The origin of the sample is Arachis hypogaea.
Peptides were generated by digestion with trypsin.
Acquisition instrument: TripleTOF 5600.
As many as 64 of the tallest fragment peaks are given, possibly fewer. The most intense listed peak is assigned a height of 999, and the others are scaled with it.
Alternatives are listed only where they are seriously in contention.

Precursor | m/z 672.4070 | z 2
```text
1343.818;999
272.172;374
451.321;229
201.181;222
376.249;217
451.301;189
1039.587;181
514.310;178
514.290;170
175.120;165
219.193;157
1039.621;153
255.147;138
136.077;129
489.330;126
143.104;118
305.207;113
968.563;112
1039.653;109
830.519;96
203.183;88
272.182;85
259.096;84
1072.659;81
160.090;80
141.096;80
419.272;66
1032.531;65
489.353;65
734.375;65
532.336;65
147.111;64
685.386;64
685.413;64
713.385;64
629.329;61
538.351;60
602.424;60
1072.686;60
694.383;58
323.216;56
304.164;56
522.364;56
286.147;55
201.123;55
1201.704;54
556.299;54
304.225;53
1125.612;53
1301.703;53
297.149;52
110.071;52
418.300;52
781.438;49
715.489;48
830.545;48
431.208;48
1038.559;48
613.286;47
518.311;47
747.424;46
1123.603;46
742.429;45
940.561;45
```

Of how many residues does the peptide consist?
9 residues.

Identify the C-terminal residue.
Arginine, written R.

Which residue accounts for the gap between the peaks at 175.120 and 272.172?
The spacing of 97.052 matches proline (P), whose residue mass is 97.053.

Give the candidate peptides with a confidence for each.
[+304.2054]-ALLIDLEPR (99%)

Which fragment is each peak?
175.12: y1 +R, 272.17: y2 +P, 514.29: y4 +LE, 629.33: y5 +D, 968.56: y8 +LLI, 376.25: b1 +[+304.2054]-A, 489.33: b2 +L, 602.42: b3 +L, 715.49: b4 +I, 830.52: b5 +D, 1072.66: b7 +LE, 255.15: y2-NH3, 1343.82: prec

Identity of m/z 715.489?
The m/z 715.489 peak is b4, meaning the first 4 residues (ALLI), charge 1+.

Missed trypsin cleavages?
No, none.

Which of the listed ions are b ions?
b1, b2, b3, b4, b5 and b7.

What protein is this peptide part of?
Tubulin gamma chain (Ahy_A03g014776, A0A445A3R0), residues 64 to 72 (other genes whose proteins hold it: 2).